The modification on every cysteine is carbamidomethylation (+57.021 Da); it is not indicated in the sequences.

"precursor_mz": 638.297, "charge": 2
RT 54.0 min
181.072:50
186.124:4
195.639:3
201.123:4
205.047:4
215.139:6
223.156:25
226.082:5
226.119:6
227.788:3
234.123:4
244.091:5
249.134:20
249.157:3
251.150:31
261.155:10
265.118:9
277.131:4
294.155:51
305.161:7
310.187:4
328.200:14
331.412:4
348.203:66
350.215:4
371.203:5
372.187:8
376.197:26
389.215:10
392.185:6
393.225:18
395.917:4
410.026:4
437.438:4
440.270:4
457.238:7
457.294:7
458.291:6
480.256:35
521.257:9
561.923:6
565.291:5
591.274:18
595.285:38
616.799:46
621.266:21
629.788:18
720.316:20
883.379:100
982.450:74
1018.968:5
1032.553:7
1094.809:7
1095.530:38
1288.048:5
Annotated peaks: {"y2": 261.155, "y3": 389.215, "y5": 591.274, "y6": 720.316, "y7": 883.379, "y8": 982.450, "y9": 1095.530, "b1": 181.072, "b2": 294.155, "b3": 393.225, "y3-H2O": 371.203, "y3-NH3": 372.187, "precursor-NH3(2+)": 629.788, "int. DQ": 244.091, "int. VYE": 392.185}
Suggested sequence: (+43.01)-HLVYESDQNK [probable, 90%]
Mods: carbamylation on the N-terminus | Molecular formula: C54H82N16O20 | Monoisotopic mass: 1274.5891 Da | Intensity explained: 47% | Bond coverage: 7 of 9 | Protein's organism: Homo sapiens | Precursor neutral mass: 1274.579 Da

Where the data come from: The material is from Homo sapiens. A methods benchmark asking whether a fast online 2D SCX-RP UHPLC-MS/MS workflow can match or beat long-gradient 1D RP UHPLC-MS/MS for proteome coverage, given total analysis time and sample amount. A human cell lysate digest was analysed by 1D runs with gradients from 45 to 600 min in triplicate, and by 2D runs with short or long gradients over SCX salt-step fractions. Sample conditions: material: cell lysate tryptic digest; method: 1D RP UHPLC-MS/MS, 600 min gradient. Digestion was done with trypsin. Fragmentation used: HCD.